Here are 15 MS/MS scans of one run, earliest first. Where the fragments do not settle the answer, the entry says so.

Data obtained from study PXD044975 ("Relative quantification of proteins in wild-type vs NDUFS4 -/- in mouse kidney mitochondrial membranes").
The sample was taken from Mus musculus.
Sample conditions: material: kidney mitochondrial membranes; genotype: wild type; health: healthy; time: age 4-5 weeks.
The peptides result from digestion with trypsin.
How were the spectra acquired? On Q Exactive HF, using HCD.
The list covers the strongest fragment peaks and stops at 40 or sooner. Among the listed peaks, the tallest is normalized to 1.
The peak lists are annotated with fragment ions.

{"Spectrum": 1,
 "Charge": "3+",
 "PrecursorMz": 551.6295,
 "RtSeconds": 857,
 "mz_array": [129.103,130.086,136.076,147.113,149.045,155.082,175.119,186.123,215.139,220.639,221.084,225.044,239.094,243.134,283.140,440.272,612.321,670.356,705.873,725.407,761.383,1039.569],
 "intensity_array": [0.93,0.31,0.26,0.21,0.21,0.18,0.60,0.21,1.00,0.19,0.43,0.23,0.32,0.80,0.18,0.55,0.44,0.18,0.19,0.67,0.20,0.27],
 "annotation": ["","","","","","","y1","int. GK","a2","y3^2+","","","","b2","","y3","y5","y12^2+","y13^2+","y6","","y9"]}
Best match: LEAN[Deamidated]GKNSIIGDHKR
Match confidence: leaning

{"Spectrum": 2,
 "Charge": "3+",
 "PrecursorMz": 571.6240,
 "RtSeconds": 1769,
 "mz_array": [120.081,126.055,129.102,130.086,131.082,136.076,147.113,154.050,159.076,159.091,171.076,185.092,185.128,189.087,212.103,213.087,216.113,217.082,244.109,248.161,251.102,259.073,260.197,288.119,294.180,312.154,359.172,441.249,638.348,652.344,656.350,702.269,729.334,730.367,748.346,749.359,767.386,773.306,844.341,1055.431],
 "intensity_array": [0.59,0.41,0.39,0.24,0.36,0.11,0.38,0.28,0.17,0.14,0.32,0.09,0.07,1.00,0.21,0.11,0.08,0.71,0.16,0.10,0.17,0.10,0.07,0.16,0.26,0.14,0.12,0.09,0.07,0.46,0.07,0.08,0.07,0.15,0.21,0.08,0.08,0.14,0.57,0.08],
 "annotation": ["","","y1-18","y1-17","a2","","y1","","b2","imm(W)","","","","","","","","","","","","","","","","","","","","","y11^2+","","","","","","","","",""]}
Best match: SAGWVDVDKETLQHK
Match confidence: tentative

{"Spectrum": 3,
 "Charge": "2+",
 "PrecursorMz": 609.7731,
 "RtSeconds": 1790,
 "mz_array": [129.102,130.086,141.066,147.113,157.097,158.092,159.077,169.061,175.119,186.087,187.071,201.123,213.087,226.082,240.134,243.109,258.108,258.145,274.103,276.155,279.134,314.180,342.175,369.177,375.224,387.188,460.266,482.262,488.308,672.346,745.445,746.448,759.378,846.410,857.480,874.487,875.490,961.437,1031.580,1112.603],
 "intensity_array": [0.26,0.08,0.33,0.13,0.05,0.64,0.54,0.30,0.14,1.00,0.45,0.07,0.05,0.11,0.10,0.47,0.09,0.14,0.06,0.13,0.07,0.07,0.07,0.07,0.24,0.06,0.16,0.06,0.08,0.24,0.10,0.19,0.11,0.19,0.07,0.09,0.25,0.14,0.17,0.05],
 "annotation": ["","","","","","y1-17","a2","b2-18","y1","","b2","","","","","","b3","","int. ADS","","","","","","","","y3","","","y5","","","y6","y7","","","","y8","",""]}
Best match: DAADSSPDWVR
Match confidence: confident
Modified residues: none
Residues the ladder does not order: D1-A2, P7-D8, W9-V10

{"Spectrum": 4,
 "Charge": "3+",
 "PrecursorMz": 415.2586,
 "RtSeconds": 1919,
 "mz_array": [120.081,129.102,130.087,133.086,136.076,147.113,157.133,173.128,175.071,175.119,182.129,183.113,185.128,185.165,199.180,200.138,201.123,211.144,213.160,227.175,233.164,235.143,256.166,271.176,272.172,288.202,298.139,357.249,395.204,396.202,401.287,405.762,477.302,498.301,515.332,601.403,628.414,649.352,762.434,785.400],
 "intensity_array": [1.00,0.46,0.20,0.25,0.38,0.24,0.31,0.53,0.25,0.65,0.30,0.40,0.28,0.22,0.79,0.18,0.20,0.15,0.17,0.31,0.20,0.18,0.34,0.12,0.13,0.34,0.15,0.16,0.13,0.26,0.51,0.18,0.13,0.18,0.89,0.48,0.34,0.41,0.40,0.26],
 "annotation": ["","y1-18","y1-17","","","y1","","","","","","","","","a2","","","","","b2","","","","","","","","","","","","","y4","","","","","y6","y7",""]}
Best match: LLAAILGDKTTK
Match confidence: fairly confident
Modified residues: none
Residues the ladder does not order: A3-I5, G7-D8, K9-T11

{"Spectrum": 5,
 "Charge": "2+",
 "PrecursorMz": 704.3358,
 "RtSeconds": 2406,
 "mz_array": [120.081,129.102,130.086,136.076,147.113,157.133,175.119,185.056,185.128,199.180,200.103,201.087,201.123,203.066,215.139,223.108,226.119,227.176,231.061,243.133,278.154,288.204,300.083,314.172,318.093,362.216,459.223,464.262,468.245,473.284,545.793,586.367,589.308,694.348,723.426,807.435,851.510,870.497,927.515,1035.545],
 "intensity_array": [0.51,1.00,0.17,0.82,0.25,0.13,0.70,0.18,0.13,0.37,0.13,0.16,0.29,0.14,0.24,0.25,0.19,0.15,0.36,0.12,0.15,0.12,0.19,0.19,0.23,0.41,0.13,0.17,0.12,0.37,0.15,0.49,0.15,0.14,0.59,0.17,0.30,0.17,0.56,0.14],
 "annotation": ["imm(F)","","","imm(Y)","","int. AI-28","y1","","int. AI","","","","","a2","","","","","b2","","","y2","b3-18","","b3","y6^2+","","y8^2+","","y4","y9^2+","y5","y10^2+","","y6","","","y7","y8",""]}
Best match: DDSYGFHLNAIR
Match confidence: confident
Modified residues: none
Residues the ladder does not order: N9-A10

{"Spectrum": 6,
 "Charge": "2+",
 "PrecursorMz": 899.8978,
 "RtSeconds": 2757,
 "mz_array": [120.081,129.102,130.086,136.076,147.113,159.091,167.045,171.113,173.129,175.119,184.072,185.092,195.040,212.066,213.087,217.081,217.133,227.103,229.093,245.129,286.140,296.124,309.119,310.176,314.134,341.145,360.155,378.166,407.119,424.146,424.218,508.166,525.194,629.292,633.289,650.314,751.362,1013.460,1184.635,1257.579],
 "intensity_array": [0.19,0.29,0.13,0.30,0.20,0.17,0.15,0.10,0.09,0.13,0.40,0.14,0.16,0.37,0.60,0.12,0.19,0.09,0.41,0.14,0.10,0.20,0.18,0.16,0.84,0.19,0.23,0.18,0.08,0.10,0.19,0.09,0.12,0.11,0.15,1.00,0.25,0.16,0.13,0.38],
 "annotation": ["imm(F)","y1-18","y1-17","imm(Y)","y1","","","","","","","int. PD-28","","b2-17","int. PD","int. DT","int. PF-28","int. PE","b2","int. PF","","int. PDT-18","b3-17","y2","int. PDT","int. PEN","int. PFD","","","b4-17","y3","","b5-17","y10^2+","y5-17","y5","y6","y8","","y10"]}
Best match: NNPDTPFDFTPENYK
Match confidence: confident
Modified residues: none
Residues the ladder does not order: P3-T5, P6-F7, D8-F9, P11-E12

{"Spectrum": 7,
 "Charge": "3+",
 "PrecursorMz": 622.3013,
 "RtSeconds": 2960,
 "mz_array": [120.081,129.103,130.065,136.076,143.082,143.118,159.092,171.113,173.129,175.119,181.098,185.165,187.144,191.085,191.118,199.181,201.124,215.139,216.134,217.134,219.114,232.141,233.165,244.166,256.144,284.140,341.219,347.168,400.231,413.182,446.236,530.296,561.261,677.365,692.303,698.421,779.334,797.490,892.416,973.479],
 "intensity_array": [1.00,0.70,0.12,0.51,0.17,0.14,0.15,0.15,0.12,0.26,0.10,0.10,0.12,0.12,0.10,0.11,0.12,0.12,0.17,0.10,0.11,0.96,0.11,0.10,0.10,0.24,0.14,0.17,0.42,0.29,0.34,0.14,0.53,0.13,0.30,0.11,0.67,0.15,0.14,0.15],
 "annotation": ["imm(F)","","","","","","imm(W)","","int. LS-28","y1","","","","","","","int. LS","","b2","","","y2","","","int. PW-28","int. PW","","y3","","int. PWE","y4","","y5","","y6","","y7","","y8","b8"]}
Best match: SKPWEPTFLSMDVDGR
Match confidence: confident
Modified residues: none
Residues the ladder does not order: S1-K2, P3-F8

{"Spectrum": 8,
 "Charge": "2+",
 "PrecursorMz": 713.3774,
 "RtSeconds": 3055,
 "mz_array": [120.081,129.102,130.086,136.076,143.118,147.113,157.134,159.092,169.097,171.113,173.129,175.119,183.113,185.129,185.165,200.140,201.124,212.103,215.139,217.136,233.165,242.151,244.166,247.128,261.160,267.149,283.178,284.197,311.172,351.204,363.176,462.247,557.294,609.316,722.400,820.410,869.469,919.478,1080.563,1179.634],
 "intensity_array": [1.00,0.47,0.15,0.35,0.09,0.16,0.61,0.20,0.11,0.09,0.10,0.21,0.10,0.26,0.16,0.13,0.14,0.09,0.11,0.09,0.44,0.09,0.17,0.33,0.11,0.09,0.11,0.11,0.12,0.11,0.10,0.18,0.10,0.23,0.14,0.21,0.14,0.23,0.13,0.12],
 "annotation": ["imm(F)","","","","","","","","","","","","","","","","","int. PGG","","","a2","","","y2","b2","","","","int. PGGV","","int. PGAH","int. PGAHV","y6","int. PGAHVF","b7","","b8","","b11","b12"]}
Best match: FLPGAHVFPGGVLD
Match confidence: leaning

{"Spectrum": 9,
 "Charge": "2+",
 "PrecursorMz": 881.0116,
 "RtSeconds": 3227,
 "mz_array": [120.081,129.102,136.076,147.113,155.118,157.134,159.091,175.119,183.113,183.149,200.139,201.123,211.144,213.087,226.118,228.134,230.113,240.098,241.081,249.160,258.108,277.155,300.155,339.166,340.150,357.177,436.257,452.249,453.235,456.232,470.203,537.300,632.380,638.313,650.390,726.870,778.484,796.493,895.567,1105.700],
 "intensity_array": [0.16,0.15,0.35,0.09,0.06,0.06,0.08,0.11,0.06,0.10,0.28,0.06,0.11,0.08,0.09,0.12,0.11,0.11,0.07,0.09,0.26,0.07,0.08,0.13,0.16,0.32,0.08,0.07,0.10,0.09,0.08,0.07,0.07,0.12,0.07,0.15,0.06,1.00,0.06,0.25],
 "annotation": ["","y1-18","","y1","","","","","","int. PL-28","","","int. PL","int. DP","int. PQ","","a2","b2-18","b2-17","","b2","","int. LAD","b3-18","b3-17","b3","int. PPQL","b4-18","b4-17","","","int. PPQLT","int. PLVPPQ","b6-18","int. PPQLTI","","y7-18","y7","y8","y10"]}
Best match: QEVLADPLVPPQLTIK
Match confidence: fairly confident
Modified residues: none
Residues the ladder does not order: Q1-E2, L4-D6, P7-L8, P10-I15

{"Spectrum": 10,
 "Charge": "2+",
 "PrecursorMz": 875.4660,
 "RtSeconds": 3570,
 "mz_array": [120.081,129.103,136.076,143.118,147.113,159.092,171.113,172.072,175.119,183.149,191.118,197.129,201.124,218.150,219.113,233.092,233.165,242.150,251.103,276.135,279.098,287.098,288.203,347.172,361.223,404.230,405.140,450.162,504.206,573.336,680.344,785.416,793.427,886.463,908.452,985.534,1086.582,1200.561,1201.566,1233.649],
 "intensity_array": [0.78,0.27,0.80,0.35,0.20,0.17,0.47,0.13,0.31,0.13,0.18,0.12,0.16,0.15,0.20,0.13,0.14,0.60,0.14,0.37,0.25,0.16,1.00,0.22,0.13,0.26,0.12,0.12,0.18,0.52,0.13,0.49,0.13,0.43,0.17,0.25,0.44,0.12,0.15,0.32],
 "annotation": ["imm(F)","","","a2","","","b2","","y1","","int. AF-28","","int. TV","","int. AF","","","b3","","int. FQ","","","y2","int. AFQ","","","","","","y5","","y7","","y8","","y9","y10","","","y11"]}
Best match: AVAFQFTVTPDGIDLR
Match confidence: confident
Modified residues: none
Residues the ladder does not order: A1-V2, F4-Q5, P10-D11, G12-D14

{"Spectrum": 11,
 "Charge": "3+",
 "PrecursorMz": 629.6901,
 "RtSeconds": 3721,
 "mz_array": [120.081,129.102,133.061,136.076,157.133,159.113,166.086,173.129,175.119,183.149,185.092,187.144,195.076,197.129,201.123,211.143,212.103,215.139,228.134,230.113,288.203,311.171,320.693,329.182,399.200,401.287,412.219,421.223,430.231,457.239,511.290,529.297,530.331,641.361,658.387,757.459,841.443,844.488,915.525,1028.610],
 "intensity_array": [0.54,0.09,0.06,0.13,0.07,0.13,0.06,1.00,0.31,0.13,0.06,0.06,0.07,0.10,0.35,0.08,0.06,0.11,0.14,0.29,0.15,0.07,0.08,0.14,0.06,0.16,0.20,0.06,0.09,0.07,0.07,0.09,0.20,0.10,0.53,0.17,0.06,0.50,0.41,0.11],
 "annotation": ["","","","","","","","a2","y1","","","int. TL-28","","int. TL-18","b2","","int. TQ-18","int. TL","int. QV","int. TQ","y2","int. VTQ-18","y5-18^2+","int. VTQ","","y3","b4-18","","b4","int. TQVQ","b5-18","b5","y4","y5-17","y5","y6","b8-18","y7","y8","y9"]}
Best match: TVTQVQTTLASVQELLR
Match confidence: confident
Modified residues: none
Residues the ladder does not order: T1-V2, T3-Q4, Q6-T8

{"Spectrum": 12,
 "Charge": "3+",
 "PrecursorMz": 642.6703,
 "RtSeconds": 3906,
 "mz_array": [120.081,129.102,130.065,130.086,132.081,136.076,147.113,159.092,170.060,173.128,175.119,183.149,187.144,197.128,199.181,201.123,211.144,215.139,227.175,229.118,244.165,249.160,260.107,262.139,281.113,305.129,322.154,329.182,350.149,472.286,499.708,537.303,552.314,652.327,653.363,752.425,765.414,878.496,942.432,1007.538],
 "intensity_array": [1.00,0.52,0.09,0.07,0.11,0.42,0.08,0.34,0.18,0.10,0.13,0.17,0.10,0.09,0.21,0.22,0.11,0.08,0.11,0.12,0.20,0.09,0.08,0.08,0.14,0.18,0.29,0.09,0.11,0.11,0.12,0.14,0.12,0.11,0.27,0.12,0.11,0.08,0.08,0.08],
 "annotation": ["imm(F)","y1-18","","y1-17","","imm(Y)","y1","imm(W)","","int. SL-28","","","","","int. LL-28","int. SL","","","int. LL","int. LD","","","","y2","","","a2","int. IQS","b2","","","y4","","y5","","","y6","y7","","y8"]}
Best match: WYIQSLQELLDFKDK
Match confidence: confident
Modified residues: none
Residues the ladder does not order: W1-Y2, I3-Q7, F12-K13

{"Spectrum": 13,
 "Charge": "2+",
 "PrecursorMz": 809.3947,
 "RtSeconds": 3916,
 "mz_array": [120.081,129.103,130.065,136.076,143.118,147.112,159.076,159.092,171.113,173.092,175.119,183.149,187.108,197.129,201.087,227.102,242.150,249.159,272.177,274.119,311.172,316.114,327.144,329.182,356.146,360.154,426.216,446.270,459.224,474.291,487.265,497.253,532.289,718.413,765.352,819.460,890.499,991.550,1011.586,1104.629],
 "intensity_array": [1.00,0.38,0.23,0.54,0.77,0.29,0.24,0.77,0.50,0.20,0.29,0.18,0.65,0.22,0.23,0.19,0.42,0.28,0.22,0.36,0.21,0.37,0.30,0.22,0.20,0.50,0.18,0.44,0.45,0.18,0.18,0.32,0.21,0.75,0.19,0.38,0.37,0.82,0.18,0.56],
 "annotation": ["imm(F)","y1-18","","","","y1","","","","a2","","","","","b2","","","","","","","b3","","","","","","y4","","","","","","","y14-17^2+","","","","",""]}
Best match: AEDFGTFFSAVIDAK
Match confidence: tentative

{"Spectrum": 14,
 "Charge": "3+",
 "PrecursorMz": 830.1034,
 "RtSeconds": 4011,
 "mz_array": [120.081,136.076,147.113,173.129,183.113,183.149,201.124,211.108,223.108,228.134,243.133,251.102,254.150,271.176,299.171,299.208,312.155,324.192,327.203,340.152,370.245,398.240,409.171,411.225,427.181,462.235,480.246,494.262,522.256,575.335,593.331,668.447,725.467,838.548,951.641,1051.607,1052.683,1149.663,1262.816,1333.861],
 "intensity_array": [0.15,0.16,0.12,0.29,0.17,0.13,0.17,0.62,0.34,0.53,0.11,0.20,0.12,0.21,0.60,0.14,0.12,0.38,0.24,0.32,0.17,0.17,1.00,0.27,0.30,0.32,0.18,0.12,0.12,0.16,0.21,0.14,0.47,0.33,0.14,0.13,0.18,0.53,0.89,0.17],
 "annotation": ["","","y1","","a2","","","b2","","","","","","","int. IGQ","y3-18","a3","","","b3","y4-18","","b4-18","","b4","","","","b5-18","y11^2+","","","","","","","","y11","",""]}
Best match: IN[Ammonia-loss]ESIGQGDLSELPELHALTAGLK
Match confidence: doubtful

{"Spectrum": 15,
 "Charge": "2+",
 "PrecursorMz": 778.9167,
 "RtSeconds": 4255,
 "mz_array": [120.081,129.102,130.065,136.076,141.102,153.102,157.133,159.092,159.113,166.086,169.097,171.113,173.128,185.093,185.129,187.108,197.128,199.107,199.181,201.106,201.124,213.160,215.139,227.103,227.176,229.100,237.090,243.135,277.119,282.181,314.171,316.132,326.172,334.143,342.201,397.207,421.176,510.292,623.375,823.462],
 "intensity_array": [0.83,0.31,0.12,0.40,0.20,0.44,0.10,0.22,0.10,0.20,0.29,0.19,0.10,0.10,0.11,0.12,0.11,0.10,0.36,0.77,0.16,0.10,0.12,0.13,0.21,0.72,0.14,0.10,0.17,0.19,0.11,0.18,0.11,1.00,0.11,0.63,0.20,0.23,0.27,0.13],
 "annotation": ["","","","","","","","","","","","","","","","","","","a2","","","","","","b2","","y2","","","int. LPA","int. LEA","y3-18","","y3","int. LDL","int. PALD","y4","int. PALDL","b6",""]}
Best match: LLPALDLLEASSPMS
Match confidence: fairly confident
Modified residues: none
Residues the ladder does not order: P3-D6, L7-S11, M14-S15